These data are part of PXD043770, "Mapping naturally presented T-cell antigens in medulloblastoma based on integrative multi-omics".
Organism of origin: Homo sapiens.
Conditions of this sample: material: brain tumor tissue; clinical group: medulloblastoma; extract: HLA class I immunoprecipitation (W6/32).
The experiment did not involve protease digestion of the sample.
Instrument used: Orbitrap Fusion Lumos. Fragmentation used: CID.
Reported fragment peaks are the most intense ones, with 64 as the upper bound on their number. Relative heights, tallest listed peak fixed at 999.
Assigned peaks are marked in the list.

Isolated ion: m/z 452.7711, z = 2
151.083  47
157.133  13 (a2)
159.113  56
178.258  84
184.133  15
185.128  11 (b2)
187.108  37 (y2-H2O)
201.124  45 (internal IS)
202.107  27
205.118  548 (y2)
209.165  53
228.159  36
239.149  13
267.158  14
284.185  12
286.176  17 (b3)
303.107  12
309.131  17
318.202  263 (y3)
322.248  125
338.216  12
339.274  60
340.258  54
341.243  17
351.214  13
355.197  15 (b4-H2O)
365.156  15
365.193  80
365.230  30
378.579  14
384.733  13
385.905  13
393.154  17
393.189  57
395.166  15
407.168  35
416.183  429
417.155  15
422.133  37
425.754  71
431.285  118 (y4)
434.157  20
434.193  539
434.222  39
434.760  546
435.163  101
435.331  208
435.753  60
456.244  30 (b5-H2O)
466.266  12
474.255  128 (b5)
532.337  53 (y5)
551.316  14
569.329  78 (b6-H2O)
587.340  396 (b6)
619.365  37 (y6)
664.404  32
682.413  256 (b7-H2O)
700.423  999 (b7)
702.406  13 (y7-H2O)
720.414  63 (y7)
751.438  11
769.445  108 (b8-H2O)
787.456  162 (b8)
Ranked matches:
1) ALTSTLISV | very strong
Modifications: none
Calculated monoisotopic mass: 903.5277 Da
Intensity explained: 52%
Species: Homo sapiens
Neutral mass: 903.528 Da